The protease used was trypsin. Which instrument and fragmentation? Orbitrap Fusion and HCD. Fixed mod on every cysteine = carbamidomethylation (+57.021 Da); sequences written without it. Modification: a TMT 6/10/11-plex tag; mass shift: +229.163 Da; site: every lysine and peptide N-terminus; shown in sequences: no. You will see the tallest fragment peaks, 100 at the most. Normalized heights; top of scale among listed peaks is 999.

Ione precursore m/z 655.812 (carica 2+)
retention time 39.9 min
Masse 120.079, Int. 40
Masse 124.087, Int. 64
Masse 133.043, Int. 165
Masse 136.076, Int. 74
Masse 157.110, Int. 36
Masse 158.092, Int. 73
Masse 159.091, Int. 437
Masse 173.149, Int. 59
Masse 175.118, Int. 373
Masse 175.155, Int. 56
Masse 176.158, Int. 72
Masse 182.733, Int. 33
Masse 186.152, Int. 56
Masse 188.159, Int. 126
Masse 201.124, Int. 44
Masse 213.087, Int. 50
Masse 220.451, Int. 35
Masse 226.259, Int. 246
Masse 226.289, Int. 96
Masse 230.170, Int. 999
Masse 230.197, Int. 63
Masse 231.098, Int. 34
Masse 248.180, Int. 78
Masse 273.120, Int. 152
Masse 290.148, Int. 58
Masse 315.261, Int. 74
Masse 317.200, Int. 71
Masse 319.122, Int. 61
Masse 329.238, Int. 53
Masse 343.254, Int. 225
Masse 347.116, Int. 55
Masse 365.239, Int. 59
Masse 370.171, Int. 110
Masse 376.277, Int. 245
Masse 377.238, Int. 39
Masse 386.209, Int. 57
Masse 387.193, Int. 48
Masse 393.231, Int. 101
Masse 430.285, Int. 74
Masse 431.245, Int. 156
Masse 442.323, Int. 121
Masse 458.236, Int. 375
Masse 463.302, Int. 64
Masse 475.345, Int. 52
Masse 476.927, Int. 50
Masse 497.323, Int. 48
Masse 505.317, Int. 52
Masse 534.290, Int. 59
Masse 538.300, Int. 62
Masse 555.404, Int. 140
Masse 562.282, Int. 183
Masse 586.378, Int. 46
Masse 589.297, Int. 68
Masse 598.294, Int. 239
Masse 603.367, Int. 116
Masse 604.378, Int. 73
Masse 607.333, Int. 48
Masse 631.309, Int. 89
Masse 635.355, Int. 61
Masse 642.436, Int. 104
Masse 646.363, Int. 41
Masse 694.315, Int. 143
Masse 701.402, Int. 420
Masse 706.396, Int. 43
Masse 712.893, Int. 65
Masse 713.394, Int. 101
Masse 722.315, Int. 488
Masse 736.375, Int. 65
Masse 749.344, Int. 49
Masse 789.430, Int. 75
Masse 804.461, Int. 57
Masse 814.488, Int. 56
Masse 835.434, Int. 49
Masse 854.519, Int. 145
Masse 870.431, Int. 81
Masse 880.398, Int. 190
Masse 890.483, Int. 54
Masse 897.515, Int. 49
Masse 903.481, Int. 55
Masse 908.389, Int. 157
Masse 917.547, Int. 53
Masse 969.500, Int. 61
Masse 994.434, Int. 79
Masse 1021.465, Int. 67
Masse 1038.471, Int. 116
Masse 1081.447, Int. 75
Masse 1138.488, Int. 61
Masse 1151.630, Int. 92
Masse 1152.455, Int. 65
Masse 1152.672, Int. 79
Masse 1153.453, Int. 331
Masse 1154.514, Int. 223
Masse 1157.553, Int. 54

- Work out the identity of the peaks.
  immonium C(cam) (133.043), immonium W (159.091), intact tag (230.170), y2-NH3 (273.120), y2 (290.148), b1 (317.200), y3-NH3 (386.209), b2 (431.245), a3 (534.290), b3 (562.282), b7 2+ (589.297), b4 (722.315), y5 (749.344), y6 (880.398), b5 (908.389), y7 (994.434), b6 (1021.465)

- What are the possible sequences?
  SNMCWLRD
Probability correct: 0.98

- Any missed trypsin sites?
  1 altogether: after R7.